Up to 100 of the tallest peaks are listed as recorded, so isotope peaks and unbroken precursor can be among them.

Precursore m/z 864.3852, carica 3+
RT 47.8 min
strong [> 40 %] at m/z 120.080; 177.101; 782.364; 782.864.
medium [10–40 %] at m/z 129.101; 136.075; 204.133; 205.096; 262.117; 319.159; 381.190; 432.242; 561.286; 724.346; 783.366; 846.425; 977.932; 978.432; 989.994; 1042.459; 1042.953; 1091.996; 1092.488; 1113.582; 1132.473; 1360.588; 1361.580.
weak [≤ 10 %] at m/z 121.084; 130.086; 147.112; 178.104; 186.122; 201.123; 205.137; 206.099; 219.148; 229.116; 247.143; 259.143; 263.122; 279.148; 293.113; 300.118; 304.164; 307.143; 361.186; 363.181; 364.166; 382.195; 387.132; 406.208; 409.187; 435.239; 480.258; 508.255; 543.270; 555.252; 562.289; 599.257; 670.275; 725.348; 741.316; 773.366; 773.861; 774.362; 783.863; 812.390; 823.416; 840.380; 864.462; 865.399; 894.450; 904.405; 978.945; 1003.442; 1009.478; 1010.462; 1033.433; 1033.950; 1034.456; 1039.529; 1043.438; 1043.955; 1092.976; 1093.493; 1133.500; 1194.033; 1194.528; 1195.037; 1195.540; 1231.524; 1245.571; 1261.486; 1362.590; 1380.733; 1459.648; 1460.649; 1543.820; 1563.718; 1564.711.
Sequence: GFGFVEFEDPRDADDAVYELDGK (confident)
Modifications: none | Precursor mass error: -6.2 ppm | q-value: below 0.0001 | Protein match: Serine/arginine-rich splicing factor 5 (SRSF5, Q13243) | Species: Homo sapiens | Residues the ladder does not order: G1-F2, E8-D9, P10-D14
Peak identities:
  147.112 y1
  204.133 y2
  319.159 y3
  432.242 y4
  561.286 y5
  724.346 y6
  823.416 y7
  894.450 y8
  1009.478 y9
  1563.718 y14
  782.364 y14^2
  904.405 y16^2
  977.932 y17^2
  1042.459 y18^2
  1091.996 y19^2
  1194.033 y21^2
  205.096 b2
  262.117 b3
  409.187 b4
  508.255 b5
  1194.528 b21^2
  129.101 y1-H2O
  130.086 y1-NH3
  186.122 y2-H2O
  543.270 y5-H2O
  773.366 y14-H2O^2
  773.861 y14-NH3^2
  1033.950 y18-NH3^2
  177.101 a2
  381.190 a4
  480.258 a5
  201.123 int VE-CO
  219.148 int FV-CO
  229.116 int VE
  247.143 int FV
  293.113 int YE
  304.164 int GFV
  555.252 int PRDAD
  670.275 int PRDADD
  120.080 imm(F)
  136.075 imm(Y)
  121.084 imm(F) M+1
  178.104 a2 M+1
  205.137 y2 M+1
  206.099 b2 M+1
  263.122 b3 M+1
  382.195 a4 M+1
  562.289 y5 M+1
  725.348 y6 M+1
  774.362 y14-NH3^2 M+1
  782.864 y14^2 M+1
  783.366 y14^2 M+2
  783.863 y14^2 M+3
  978.432 y17^2 M+1
  1034.456 y18-NH3^2 M+1
  1042.953 y18^2 M+1
  1092.488 y19^2 M+1
  1195.037 b21^2 M+1
  1195.540 b21^2 M+2
  1564.711 y14 M+1

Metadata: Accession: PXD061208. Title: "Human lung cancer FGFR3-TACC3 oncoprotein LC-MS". Sample: Homo sapiens. Sample conditions: strain: A549; material: cell lysate immunoprecipitate; extract: anti-FLAG immunoprecipitation. Protease: trypsin. Spectra were recorded on Orbitrap Exploris 480 using HCD fragmentation.